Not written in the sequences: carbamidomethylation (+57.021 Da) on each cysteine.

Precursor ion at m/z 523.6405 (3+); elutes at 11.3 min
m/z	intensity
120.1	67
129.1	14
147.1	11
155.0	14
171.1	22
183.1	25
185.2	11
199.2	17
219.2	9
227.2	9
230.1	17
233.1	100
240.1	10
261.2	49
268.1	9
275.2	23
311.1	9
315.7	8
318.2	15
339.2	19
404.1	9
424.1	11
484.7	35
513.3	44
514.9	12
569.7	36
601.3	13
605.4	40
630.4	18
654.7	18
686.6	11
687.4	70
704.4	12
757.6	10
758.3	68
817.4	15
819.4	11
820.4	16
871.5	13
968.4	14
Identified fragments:
120.1: immonium F
129.1: y1-18
147.1: y1
233.1: a2
261.2: b2
275.2: y2
315.7: y5^2
404.1: y3 or y12^3
484.7: y9^2
513.3: y10^2
569.7: y11^2
601.3: b6
605.4: y12^2
630.4: y5
654.7: y13^2
687.4: y6
758.3: y7
871.5: y8
968.4: y9
Leading candidate: LFVALGPIAGPEEKK 0.99
Monoisotopic mass: 1567.8974 Da | Matched intensity: 70% | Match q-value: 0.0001 | Precursor neutral mass: 1567.900 Da | Order not shown by the fragments: L1-F2, P11-E13

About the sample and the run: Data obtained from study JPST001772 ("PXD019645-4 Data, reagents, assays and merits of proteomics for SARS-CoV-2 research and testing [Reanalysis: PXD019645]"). The protein sample was treated with trypsin for digestion. The experiment used Orbitrap Fusion Lumos as its mass spectrometer. Fragment tolerance: 0.5 m/z.